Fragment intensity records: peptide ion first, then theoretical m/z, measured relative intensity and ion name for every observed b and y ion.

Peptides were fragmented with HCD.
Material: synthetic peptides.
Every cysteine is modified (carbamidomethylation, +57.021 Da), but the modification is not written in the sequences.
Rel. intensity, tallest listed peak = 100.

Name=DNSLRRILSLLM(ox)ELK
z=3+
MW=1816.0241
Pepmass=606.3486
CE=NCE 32
147.113, 54 "y1"
230.077, 4 "b2"
260.197, 55 "y2"
317.109, 1 "b3"
325.183, 1 "y5^2"
371.701, 5 "b6^2"
389.239, 3 "y3"
428.243, 1 "b7^2"
484.785, 2 "b8^2"
528.301, 4 "b9^2"
536.275, 2 "y4"
586.294, 1 "b5"
616.376, 1 "y10^2"
641.385, 52 "b11^2"
649.359, 4 "y5"
714.903, 26 "b12^2"
762.443, 2 "y6"
779.424, 100 "b13^2"
835.967, 23 "b14^2"
849.475, 4 "y7"
962.559, 1 "y8"
END

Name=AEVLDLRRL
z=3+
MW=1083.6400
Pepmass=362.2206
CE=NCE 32
132.102, 2 "y1"
201.087, 19 "b2"
222.656, 45 "y3^2"
279.198, 100 "y4^2"
288.203, 6 "y2"
336.711, 29 "y5^2"
393.253, 13 "y6^2"
442.787, 53 "y7^2"
507.309, 21 "y8^2"
672.415, 3 "y5"
END

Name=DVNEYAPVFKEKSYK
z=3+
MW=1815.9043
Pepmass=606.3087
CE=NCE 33
147.113, 24 "y1"
215.103, 36 "b2"
310.176, 10 "y2"
329.146, 13 "b3"
391.724, 2 "y6^2"
397.208, 14 "y3"
458.188, 4 "b4"
465.258, 6 "y7^2"
514.792, 4 "y8^2"
525.303, 9 "y4"
563.319, 100 "y9^2"
598.837, 45 "y10^2"
654.346, 14 "y5"
680.369, 24 "y11^2"
744.890, 9 "y12^2"
782.441, 13 "y6"
801.912, 19 "y13^2"
851.446, 1 "y14^2"
929.509, 25 "y7"
1028.578, 8 "y8"
1125.630, 52 "y9"
1196.667, 13 "y10"
1359.731, 5 "y11"
END